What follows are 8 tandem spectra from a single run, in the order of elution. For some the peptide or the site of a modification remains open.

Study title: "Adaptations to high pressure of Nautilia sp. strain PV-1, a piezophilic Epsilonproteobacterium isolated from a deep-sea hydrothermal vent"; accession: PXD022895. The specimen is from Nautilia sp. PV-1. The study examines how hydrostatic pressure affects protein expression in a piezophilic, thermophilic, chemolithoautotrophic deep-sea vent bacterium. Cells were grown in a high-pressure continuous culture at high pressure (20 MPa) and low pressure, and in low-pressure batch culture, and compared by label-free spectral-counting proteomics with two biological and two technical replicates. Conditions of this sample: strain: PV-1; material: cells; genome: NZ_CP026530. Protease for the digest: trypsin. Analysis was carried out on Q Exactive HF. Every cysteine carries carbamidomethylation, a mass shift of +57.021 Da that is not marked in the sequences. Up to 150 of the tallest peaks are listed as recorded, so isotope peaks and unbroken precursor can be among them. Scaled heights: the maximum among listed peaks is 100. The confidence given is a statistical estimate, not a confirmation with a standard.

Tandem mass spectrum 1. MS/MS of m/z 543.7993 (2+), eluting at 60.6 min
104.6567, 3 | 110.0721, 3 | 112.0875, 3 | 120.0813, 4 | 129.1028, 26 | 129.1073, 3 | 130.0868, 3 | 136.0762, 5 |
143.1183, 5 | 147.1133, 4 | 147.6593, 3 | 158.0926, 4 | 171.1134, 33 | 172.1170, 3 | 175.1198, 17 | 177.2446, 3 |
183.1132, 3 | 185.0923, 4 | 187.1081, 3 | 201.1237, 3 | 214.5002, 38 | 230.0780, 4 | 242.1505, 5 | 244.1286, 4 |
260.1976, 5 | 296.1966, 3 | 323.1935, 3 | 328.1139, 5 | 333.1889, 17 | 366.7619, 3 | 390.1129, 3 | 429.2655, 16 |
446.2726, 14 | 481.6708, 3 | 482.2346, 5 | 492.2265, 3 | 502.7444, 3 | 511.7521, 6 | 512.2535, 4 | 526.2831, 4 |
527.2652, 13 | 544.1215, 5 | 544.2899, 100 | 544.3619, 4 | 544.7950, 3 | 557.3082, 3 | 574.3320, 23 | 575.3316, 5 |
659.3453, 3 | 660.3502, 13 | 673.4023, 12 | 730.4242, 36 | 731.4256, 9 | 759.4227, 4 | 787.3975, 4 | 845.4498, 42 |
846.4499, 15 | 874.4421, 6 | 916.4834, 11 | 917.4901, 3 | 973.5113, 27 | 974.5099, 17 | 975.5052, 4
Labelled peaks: 175.1198: y1, 333.1889: y3, 446.2726: y4, 574.3320: y5, 673.4023: y6, 730.4242: y7, 845.4498: y8, 916.4834: y9, 973.5113: y10, 171.1134: b2, 242.1505: b3, 158.0926: y1-NH3, 557.3082: y5-NH3, 143.1183: a2, 112.0875: Imm-R-NH3, 172.1170: b2 M+1, 575.3316: y5 M+1, 731.4256: y7 M+1, 846.4499: y8 M+1, 917.4901: y9 M+1, 974.5099: y10 M+1, 975.5052: y10 M+2
Candidates:
#1 LGADGVQLGTR	99%

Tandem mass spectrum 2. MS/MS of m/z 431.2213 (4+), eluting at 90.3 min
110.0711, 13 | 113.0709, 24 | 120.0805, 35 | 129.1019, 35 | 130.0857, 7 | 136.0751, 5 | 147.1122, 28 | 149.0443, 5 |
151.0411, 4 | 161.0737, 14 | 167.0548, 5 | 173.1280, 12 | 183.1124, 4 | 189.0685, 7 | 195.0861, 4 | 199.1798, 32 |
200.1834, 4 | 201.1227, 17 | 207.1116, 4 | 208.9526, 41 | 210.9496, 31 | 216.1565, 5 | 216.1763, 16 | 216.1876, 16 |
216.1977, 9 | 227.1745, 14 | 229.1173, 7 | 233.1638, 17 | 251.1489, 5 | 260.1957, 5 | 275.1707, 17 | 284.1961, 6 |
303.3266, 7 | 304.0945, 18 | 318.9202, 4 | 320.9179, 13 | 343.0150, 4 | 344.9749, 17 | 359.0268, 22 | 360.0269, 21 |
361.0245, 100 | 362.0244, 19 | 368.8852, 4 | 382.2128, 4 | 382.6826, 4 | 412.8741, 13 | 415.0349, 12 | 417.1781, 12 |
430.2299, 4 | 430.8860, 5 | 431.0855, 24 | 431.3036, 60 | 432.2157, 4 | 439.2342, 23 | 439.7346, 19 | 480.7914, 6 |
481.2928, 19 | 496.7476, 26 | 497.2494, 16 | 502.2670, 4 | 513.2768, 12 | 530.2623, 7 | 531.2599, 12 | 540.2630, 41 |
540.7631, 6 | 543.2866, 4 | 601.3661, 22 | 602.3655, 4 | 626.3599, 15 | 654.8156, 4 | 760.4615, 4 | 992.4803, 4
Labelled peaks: 147.1122: y1, 275.1707: y3, 513.2768: y5, 626.3599: y6, 382.2128: y7^2, 439.2342: y9^2, 992.4803: y10, 496.7476: y10^2, 540.2630: y11^2, 227.1745: b2, 284.1961: b3, 530.2623: b5, 129.1019: y1-H2O, 130.0857: y1-NH3, 201.1227: y2-NH3, 531.2599: y11-H2O^2, 199.1798: a2, 502.2670: a5, 304.0945: int GMD, 417.1781: int LGMD, 110.0711: Imm-H, 200.1834: a2 M+1, 439.7346: y9^2 M+1, 497.2494: y10^2 M+1, 540.7631: y11^2 M+1
Candidates:
#1 LLGMDLSN[Deamidated]GGHLTHGAK	90%

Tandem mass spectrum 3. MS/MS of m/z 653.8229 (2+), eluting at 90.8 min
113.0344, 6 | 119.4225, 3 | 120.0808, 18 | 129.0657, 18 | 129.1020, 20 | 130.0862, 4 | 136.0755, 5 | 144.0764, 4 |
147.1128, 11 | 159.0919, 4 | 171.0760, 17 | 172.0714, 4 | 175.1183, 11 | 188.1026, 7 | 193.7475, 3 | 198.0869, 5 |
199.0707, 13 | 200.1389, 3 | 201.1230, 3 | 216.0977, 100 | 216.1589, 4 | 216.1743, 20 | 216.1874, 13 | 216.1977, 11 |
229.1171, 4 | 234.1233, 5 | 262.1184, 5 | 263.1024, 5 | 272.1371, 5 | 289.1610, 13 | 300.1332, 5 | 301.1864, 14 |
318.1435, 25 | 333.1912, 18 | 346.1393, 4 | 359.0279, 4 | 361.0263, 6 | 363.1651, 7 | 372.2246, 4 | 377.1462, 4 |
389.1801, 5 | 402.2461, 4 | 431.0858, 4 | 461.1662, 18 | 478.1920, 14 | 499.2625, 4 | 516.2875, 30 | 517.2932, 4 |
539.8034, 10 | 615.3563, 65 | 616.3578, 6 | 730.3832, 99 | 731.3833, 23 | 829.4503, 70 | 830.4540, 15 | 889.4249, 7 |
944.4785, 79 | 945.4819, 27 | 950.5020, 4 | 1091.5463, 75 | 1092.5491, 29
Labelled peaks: 175.1183: y1, 289.1610: y2, 402.2461: y3, 730.3832: y6, 829.4503: y7, 944.4785: y8, 1091.5463: y9, 216.0977: b2, 363.1651: b3, 478.1920: b4, 272.1371: y2-NH3, 499.2625: y4-H2O, 198.0869: b2-H2O, 199.0707: b2-NH3, 346.1393: b3-NH3, 461.1662: b4-NH3, 188.1026: a2, 201.1230: int DL-CO, 229.1171: int DL, 234.1233: int NF-CO, 262.1184: int NF, 263.1024: int FN[Deamidated], 377.1462: int NFN[Deamidated], 120.0808: Imm-F, 731.3833: y6 M+1, 830.4540: y7 M+1, 945.4819: y8 M+1, 1092.5491: y9 M+1
Candidates:
#1 TNFN[Deamidated]VNVDLNR	99%

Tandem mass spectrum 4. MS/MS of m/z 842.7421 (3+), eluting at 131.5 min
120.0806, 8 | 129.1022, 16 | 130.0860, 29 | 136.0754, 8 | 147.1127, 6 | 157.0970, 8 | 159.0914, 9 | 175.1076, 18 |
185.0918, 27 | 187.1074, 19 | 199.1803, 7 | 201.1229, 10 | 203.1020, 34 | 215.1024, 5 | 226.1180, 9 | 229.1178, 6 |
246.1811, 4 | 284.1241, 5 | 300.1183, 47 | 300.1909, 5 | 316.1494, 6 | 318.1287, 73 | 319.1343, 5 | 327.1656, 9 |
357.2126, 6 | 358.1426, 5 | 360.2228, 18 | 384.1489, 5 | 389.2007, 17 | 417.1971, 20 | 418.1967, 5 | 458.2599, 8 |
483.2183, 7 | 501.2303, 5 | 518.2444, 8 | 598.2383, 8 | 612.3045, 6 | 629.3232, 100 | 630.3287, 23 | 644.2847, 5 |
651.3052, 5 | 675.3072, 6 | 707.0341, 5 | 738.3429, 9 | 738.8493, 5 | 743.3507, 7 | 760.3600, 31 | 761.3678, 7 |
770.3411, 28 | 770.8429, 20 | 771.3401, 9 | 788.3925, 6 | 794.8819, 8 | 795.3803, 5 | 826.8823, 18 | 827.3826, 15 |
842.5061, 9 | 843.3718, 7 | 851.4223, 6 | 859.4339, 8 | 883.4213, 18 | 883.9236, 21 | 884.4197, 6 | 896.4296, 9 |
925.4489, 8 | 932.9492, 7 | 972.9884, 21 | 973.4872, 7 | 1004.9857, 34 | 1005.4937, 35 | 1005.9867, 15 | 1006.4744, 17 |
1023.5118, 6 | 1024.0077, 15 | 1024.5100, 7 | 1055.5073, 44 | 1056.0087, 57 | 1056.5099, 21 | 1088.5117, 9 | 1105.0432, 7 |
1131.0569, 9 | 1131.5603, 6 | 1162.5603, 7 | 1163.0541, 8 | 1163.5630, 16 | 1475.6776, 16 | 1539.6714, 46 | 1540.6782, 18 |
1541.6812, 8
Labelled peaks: 147.1127: y1, 246.1811: y2, 360.2228: y3, 629.3232: y6, 760.3600: y7, 859.4339: y8, 1006.4744: y9, 1539.6714: y14, 770.3411: y14^2, 826.8823: y15^2, 883.4213: y16^2, 1004.9857: y19^2, 1055.5073: y20^2, 1105.0432: y21^2, 1162.5603: y22^2, 203.1020: b2, 318.1287: b3, 417.1971: b4, 518.2444: b5, 129.1022: y1-H2O, 130.0860: y1-NH3, 1475.6776: y14-CH4SO, 738.3429: y14-CH4SO^2, 794.8819: y15-CH4SO^2, 851.4223: y16-CH4SO^2, 972.9884: y19-CH4SO^2, 1023.5118: y20-CH4SO^2, 185.0918: b2-H2O, 300.1183: b3-H2O, 644.2847: b7-H2O, 743.3507: b8-H2O, 175.1076: a2, 389.2007: a4, 157.0970: int GV, 187.1074: int SV, 201.1229: int VT, 215.1024: int DV, 229.1178: int VE, 300.1909: int SVI, 316.1494: int TDV, 357.2126: int GSVI, 384.1489: int PGDN, 483.2183: int PGDNV, 319.1343: b3 M+1, 418.1967: b4 M+1, 630.3287: y6 M+1, 738.8493: y14-CH4SO^2 M+1, 761.3678: y7 M+1, 770.8429: y14^2 M+1, 771.3401: y14^2 M+2, 795.3803: y15-CH4SO^2 M+1, 827.3826: y15^2 M+1, 883.9236: y16^2 M+1, 884.4197: y16^2 M+2, 973.4872: y19-CH4SO^2 M+1, 1005.4937: y19^2 M+1, 1005.9867: y19^2 M+2, 1056.0087: y20^2 M+1, 1056.5099: y20^2 M+2, 1163.0541: y22^2 M+1, 1163.5630: y22^2 M+2, 1540.6782: y14 M+1, 1541.6812: y14 M+2
Candidates:
#1 TTDVTGSVILPEGVEM[Oxidation]VMPGDNVK with a sodium ion in place of a proton (+21.982 Da); the site is not settled	90%

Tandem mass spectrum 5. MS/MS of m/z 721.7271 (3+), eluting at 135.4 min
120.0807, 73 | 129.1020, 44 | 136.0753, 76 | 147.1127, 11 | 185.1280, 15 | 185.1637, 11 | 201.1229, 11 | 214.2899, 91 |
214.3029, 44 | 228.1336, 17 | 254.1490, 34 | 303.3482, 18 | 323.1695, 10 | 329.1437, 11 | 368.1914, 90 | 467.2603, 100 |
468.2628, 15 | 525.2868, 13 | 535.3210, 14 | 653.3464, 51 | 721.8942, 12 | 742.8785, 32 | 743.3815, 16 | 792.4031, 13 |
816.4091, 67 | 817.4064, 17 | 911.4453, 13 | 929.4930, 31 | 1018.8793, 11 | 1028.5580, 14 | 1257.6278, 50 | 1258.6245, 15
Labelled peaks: 525.2868: y4, 653.3464: y6, 816.4091: y7, 929.4930: y8, 1028.5580: y9, 1257.6278: y12, 742.8785: y15^2, 254.1490: b3, 368.1914: b4, 467.2603: b5, 228.1336: int LN, 329.1437: int VGGD, 136.0753: Imm-Y, 468.2628: b5 M+1, 743.3815: y15^2 M+1, 817.4064: y7 M+1, 1258.6245: y12 M+1
Candidates:
#1 [Delta:H(2)C(2)]-GGLNVIVAGVGGDVIYGAHNVR	85%

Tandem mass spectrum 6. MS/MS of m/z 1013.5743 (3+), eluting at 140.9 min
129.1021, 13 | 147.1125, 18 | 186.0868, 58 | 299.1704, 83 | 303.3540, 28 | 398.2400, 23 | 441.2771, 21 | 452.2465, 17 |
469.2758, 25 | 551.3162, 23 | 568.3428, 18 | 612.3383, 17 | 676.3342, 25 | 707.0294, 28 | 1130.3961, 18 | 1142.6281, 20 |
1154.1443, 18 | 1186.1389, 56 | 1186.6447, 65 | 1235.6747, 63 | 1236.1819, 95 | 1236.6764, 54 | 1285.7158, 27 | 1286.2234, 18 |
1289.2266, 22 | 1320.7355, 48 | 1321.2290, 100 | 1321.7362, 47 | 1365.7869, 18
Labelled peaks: 147.1125: y1, 676.3342: y6, 1142.6281: y23^2, 1186.1389: y24^2, 1235.6747: y25^2, 1320.7355: y27^2, 186.0868: b2, 299.1704: b3, 398.2400: b4, 469.2758: b5, 568.3428: b6, 129.1021: y1-H2O, 1154.1443: y24-CH4SO^2, 452.2465: b5-NH3, 551.3162: b6-NH3, 1186.6447: y24^2 M+1, 1236.1819: y25^2 M+1, 1236.6764: y25^2 M+2, 1321.2290: y27^2 M+1, 1321.7362: y27^2 M+2
Candidates:
#1 ANLVAVVSDSTAVLGLGTLKPVAGKPVM[Oxidation]EGK selected as M+1	90%

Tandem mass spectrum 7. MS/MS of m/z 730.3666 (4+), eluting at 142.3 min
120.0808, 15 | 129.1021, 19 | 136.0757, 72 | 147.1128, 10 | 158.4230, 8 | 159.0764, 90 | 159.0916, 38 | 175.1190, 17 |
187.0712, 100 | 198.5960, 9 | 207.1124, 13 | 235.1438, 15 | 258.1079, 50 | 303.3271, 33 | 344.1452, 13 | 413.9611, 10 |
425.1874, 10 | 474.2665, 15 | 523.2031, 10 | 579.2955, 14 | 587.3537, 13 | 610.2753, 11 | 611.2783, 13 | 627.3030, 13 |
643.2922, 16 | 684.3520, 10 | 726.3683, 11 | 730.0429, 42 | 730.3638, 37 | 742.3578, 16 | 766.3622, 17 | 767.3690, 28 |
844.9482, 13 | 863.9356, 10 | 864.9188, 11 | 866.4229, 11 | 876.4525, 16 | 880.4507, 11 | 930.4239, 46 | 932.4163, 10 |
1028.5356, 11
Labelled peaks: 147.1128: y1, 425.1874: y3, 643.2922: y5, 742.3578: y6, 930.4239: y8, 863.9356: y15^2, 187.0712: b2, 258.1079: b3, 129.1021: y1-H2O, 579.2955: y5-CH4SO, 866.4229: y8-CH4SO, 159.0764: a2, 344.1452: int VDE, 684.3520: int PTKDEL, 120.0808: Imm-F, 136.0757: Imm-Y
Candidates:
#1 DAAYVDEVSKLPTKDELLGMVAFM[Oxidation]MK selected as M+1	45%
#2 DAAYVDEVSKLPTKDELLGMVAFMM[Oxidation]K selected as M+1	45%
Localization is not certain.

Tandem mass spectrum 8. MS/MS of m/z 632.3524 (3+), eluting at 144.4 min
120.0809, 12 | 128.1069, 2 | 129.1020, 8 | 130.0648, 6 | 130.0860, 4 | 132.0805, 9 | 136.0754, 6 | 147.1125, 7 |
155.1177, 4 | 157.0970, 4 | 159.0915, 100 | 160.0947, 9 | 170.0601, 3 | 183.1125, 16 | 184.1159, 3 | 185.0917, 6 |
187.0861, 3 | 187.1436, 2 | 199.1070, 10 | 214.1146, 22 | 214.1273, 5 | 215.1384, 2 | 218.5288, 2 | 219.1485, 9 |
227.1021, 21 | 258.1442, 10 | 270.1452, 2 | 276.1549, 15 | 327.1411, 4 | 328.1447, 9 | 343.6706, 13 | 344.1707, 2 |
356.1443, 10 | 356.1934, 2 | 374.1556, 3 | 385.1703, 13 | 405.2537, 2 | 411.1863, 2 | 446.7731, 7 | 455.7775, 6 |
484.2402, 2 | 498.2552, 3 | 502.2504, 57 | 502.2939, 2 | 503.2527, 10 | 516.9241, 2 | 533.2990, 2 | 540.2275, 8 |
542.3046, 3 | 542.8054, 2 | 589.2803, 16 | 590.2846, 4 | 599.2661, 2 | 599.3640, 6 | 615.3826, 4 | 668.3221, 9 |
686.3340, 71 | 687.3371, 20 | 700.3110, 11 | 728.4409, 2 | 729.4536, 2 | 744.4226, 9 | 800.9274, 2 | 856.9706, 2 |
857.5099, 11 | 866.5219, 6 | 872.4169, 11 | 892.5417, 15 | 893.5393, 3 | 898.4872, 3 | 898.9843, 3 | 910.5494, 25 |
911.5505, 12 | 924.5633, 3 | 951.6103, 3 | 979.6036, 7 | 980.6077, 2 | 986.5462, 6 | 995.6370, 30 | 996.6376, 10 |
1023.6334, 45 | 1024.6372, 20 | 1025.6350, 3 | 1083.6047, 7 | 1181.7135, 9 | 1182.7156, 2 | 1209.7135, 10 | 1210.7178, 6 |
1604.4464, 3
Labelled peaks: 147.1125: y1, 276.1549: y2, 502.2504: y4, 589.2803: y5, 686.3340: y6, 343.6706: y6^2, 872.4169: y7, 856.9706: y14^2, 183.1125: b2, 599.3640: b5, 405.2537: b7^2, 910.5494: b8, 455.7775: b8^2, 1023.6334: b9, 1209.7135: b10, 129.1020: y1-H2O, 130.0860: y1-NH3, 258.1442: y2-H2O, 484.2402: y4-H2O, 668.3221: y6-H2O, 892.5417: b8-H2O, 446.7731: b8-H2O^2, 155.1177: a2, 995.6370: a9, 1181.7135: a10, 157.0970: int PS-CO, 185.0917: int PS, 187.1436: int IT-CO, 199.1070: int PE-CO, 215.1384: int IT, 227.1021: int PE, 356.1443: int PEE, 411.1863: int PSPE, 540.2275: int PSPEE, 120.0809: Imm-F, 159.0915: Imm-W, 160.0947: Imm-W M+1, 184.1159: b2 M+1, 344.1707: y6^2 M+1, 503.2527: y4 M+1, 590.2846: y5 M+1, 687.3371: y6 M+1, 893.5393: b8-H2O M+1, 911.5505: b8 M+1, 996.6376: a9 M+1, 1024.6372: b9 M+1, 1025.6350: b9 M+2, 1182.7156: a10 M+1, 1210.7178: b10 M+1
Candidates:
#1 [Delta:H(2)C(2)]-VGLFRPITLWPSPEEK	65%